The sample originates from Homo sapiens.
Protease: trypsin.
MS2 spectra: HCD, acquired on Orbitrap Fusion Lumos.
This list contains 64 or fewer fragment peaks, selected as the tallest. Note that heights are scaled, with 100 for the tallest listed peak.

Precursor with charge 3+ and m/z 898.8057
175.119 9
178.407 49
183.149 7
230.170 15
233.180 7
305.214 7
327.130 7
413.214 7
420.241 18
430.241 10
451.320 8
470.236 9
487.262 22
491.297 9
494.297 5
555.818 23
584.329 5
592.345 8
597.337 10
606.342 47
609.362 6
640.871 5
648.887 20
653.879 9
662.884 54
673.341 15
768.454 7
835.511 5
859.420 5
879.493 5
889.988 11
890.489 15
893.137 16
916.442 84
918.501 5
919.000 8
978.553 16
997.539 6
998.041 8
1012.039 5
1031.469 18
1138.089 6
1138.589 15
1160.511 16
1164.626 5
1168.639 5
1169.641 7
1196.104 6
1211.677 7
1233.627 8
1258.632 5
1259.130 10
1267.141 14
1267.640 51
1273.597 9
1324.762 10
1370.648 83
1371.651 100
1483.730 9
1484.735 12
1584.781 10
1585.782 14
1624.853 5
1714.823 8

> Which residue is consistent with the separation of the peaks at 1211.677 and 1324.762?
The two peaks differ by 113.085; this matches leucine or isoleucine (L/I), residue mass 113.084.

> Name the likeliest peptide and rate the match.
[+304.2071]-DK[+304.2071]EETLPLEDGWWGPGTR
Est. probability: 99%

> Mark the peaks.
175.119 -> y1, 430.241 -> y4, 487.262 -> y5, 673.341 -> y6, 859.420 -> y7, 916.442 -> y8, 1031.469 -> y9, 1160.511 -> y10, 1273.597 -> y11, 1370.648 -> y12, 1483.730 -> y13, 1584.781 -> y14, 1138.089 -> y17++, 420.241 -> b1, 491.297 -> b3++, 555.818 -> b4++, 1211.677 -> b5, 606.342 -> b5++, 1324.762 -> b6, 662.884 -> b6++, 889.988 -> b10++, 918.501 -> b11++, 413.214 -> y4-NH3, 470.236 -> y5-NH3, 835.511 -> b2-NH3, 597.337 -> b5-H2O++, 653.879 -> b6-H2O++, 893.137 -> prec-NH3+++, 305.214 -> whole tag, 890.489 -> b10++ M+1, 919.000 -> b11++ M+1, 1138.589 -> y17++ M+1, 1371.651 -> y12 M+1, 1484.735 -> y13 M+1, 1585.782 -> y14 M+1

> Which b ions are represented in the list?
b1, b3, b4, b5, b6, b10 and b11.

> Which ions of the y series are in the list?
y1, y4, y5, y6, y7, y8, y9, y10, y11, y12, y13, y14 and y17.

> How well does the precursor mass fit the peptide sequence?
The calculated m/z comes out at 898.8055, for an error of +0.2 ppm.

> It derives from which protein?
Epoxide hydrolase 1 (EPHX1, P07099), residues 22 to 39.